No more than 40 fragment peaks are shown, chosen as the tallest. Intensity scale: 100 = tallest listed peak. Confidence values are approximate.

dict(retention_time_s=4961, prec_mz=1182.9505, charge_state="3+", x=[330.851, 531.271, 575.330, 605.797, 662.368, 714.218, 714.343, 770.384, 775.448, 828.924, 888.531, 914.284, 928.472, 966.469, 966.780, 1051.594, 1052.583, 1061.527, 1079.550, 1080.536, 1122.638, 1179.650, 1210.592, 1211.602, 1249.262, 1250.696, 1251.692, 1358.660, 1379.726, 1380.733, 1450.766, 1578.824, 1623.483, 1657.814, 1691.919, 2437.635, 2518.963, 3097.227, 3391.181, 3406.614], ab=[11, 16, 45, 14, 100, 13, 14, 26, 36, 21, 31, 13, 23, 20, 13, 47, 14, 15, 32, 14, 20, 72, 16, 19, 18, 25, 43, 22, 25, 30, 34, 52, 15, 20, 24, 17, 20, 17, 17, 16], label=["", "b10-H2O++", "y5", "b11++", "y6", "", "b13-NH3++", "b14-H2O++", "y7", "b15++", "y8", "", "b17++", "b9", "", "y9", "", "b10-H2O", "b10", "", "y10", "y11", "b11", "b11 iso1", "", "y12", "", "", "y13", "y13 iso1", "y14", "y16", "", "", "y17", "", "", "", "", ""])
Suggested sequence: DHGINTNLTLMFSLVQAIGAAEAGAYLISPFVGR, 90%
PTMs: none
Calculated mass: 3545.8341 Da
Mass error: -1.2 ppm
Explained intensity: 73%
Cleavages seen: 16 of 33
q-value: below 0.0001
Organism: Gibberella zeae
Residues the ladder does not order: D1-T9, F12-V15, Q16-A17, G19-A20, P30-R34

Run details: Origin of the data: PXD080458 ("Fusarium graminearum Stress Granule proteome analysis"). Sample species: Fusarium graminearum. Recorded for this sample: extract: stress granule-enriched fraction. Protein cleavage by trypsin. Measurements were performed with Q Exactive as the instrument.